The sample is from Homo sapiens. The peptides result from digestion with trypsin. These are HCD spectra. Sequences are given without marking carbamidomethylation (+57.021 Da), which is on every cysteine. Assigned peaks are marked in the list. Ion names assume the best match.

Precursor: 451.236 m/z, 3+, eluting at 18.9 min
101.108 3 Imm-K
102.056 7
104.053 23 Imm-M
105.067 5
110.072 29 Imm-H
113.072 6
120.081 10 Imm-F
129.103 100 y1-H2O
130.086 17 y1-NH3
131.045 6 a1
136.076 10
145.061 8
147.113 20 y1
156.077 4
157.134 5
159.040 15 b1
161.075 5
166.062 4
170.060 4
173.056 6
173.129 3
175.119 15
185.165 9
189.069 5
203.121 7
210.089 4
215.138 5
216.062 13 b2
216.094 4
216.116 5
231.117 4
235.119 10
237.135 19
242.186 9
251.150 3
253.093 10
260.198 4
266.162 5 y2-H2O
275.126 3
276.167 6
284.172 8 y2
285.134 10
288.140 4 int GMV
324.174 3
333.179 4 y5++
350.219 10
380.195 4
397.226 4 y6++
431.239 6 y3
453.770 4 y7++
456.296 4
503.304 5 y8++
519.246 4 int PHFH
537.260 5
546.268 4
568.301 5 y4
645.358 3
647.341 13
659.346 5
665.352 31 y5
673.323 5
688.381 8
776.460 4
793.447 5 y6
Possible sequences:
- (carb)-N(deam)GMVLKPHFHK (99%)
PTMs: carbamylation on the N-terminus and deamidation on N1
Formula: C61H94N18O15S
Calculated monoisotopic mass: 1350.6867 Da
Cleavages seen: 10 of 10
Source protein: Large ribosomal subunit protein eL13 (RPL13, P26373)
Protein positions: 6-16
Protein's organism: Homo sapiens
Precursor neutral mass: 1350.686 Da
Order not shown by the fragments: none